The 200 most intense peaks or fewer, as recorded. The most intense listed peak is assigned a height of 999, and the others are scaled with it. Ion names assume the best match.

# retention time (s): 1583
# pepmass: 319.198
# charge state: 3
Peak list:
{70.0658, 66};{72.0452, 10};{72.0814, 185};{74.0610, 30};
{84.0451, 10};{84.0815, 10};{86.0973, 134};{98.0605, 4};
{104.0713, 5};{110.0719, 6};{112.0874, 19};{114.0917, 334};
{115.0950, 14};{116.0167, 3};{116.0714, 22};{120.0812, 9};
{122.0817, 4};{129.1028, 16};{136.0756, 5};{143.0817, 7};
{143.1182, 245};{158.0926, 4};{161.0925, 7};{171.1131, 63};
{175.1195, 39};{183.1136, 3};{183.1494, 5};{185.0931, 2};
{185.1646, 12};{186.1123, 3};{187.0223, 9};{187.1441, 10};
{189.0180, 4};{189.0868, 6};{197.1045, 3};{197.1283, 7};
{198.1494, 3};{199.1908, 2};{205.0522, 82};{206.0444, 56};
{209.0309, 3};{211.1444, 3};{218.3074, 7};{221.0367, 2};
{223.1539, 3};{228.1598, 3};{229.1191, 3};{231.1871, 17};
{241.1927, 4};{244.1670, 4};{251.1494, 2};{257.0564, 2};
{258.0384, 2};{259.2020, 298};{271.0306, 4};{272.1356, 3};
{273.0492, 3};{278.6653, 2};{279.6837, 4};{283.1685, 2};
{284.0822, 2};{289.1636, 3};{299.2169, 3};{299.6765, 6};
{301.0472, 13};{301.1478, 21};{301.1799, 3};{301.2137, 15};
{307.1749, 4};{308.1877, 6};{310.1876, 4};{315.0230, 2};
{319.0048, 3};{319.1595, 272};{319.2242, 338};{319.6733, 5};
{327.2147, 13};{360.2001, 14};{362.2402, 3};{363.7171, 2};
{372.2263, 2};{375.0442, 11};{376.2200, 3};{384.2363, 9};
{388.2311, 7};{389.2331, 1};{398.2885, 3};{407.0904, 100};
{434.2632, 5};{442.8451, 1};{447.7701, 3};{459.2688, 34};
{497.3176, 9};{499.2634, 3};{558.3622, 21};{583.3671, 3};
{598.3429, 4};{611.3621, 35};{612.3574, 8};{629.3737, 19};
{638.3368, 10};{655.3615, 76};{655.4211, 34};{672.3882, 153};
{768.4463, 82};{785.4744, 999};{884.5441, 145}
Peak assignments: {"785.4744": "y7", "143.1182": "a2", "72.0814": "Imm-V", "672.3882": "y6", "884.5441": "y8", "86.0973": "Imm-L/I", "768.4463": "y7-NH3", "655.3615": "y6-NH3", "171.1131": "b2", "175.1195": "y1", "459.2688": "y4", "112.0874": "Imm-R-NH3", "360.2001": "y3", "327.2147": "IGR internal", "384.2363": "GRVA internal", "497.3176": "b5", "299.6765": "y5-NH3^2", "308.1877": "y5^2", "434.2632": "y8-NH3^2", "598.3429": "y5-NH3", "158.0926": "y1-NH3", "272.1356": "y2-NH3", "289.1636": "y2"}
Possible peptides: {"AVIGRVANR": 0.99}
Elemental formula: C40H74N16O11; Bond coverage: 8 of 8; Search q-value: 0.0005; Source protein: Galactose mutarotase (GALM, Q96C23); Location: 74-82; Taxon: Homo sapiens; Measured neutral mass: 954.572 Da; Stretches of unproven order: none

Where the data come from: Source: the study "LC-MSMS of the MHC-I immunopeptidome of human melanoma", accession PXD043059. Source species: Homo sapiens. Recorded for this sample: extract: MHC class I immunoprecipitated peptides. Digestion protocol: none (no protease). The peptides were measured on orbitrap.